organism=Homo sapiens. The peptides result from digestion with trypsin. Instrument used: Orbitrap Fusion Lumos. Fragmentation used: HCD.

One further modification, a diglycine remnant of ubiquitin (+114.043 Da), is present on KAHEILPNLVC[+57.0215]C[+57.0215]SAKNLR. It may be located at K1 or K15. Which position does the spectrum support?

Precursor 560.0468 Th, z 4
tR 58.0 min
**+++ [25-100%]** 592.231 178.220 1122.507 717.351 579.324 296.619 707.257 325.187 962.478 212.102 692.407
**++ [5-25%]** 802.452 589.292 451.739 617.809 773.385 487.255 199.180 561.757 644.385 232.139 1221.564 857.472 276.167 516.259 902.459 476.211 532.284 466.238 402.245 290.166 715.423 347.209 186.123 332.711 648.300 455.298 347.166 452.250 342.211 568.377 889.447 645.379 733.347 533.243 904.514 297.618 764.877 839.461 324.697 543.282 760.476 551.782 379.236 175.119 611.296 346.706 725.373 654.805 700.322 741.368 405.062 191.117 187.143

Checked against b5 at 579.324, y7 at 962.478 and y8 at 1122.507: K15 fits, no fit for K1. The site is K15, and the peptide is written KAHEILPNLVC[+57.0215]C[+57.0215]SAK[+114.0429]NLR.

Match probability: 0.99
Fragment annotation: 175.119 y1, 402.245 y3, 644.385 y4, 715.423 y5, 802.452 y6, 962.478 y7, 1122.507 y8, 561.757 y8^2, 1221.564 y9, 611.296 y9^2, 773.385 y12^2, 466.238 b4, 579.324 b5, 290.166 b5^2, 692.407 b6, 346.706 b6^2, 452.250 b8^2, 764.877 y12-17^2, 325.187 internal LPN